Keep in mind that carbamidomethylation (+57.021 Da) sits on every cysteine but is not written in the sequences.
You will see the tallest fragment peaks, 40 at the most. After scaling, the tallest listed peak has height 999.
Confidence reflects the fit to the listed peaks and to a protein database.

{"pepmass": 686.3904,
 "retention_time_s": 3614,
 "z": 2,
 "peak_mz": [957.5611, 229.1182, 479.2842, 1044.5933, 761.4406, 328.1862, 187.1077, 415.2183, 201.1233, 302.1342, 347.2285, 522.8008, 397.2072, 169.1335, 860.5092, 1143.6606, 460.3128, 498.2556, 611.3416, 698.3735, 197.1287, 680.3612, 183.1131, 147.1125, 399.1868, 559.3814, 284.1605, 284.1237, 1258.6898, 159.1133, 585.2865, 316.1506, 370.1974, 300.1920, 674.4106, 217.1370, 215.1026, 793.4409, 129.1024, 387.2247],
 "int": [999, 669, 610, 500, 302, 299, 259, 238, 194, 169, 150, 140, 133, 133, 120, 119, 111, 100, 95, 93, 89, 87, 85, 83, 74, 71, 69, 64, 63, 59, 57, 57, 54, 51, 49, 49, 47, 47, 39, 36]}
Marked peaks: y1 147.11 | y3 347.23 | y4 460.31 | y5 559.38 | y6 674.41 | y7 761.44 | y8 860.51 | y9 957.56 | y9^2 479.28 | y10 1044.59 | y10^2 522.80 | y11 1143.66 | y12 1258.69 | b2 229.12 | b3 328.19 | b4 415.22 | b6 611.34 | b7 698.37 | y1-H2O 129.10 | b4-H2O 397.21 | b7-H2O 680.36 | a2 201.12 | a3 300.19 | a4 387.22 | int. VS-CO 159.11 | int. PV-CO 169.13 | int. VS 187.11 | int. PV 197.13 | int. DV 215.10 | int. DVS-H2O 284.12 | int. VSP 284.16 | int. DVS 302.13 | int. DVSP 399.19 | int. PVSDV 498.26
Best candidate: LDVSPVSDVISIK
How sure: confident, 99%
Calculated mass: 1370.7657 Da; Precursor mass error: +0.4 ppm; Bonds covered: 11 of 12; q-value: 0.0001; From protein: Electron transfer flavoprotein subunit alpha (PSYICH_LOCUS4205, A0A9P0CMN7); Organism: Psylliodes chrysocephalus

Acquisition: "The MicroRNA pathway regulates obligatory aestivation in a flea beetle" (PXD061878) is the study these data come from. Sample: Psylliodes chrysocephalus. The sample: material: whole body, adult females (pool of 4). Protease used: trypsin. Fragmentation: HCD; instrument: Q Exactive.